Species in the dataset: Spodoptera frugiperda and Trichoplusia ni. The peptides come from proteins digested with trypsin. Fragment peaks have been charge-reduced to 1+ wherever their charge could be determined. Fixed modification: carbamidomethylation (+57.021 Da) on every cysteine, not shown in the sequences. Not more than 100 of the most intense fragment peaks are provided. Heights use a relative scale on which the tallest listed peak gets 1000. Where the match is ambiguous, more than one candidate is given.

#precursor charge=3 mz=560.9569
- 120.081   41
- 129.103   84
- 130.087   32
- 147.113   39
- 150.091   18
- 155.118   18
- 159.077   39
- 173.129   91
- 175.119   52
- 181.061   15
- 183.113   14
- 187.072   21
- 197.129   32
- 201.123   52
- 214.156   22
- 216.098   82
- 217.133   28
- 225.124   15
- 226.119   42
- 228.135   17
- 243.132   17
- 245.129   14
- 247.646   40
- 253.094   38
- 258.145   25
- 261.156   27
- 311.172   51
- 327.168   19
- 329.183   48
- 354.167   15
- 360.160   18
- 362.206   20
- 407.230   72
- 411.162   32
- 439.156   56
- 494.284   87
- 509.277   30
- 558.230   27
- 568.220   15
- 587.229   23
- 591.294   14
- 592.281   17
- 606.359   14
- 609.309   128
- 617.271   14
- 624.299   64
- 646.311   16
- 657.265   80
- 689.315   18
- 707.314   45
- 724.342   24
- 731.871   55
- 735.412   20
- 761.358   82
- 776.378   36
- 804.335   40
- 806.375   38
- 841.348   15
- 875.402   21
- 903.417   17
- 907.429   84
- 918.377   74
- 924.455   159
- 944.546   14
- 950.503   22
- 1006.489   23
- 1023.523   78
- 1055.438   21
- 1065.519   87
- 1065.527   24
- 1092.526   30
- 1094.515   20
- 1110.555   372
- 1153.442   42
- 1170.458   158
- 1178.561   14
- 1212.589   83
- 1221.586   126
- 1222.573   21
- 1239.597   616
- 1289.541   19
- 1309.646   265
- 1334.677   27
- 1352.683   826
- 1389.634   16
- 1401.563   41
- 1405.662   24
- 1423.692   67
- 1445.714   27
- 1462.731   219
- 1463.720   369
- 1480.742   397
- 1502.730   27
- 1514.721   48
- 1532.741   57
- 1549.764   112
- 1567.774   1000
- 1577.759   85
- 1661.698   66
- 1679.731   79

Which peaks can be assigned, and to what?
1567.77 is y(13) | 1352.68 is y(11) | 1239.60 is y(10) | 1480.74 is y(12) | 1110.56 is y(9) | 1463.72 is y(12)-NH3 | 1462.73 is y(12)-H2O | 924.46 is y(7) | 609.31 is y(4) | 1221.59 is y(10)-H2O | 1549.76 is y(13)-H2O | 173.13 is a(2) | 494.28 is y(3) | 907.43 is y(7)-NH3 | 216.10 is int SQ | 1023.52 is y(8) | 731.87 is y(12)-H2O²⁺ | 201.12 is b(2) | 175.12 is y(1) | 311.17 is b(3)-H2O | 329.18 is b(3) | 707.31 is y(5)-NH3 | 247.65 is y(3)²⁺ | 806.38 is y(6)-NH3 | 1334.68 is y(11)-H2O | 724.34 is y(5) | 1006.49 is y(8)-NH3 | 1222.57 is y(10)-NH3 | 243.13 is int LE | 592.28 is y(4)-NH3 | 225.12 is int LE-H2O | 183.11 is b(2)-H2O

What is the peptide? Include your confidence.
LSQLESVTVDDYRR
How sure: 0.99

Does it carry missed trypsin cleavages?
1 missed, following R13.

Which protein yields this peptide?
Vacuolar protein sorting-associated protein 35 (LOC113494390, A0A7E5VJJ9, Trichoplusia ni), residues 241 to 254.

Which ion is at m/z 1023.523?
mz=1023.523; ion=y(8); description=the last 8 residues (VTVDDYRR), charge 1+

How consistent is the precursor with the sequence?
Calc. m/z 560.9566, error +0.6 ppm.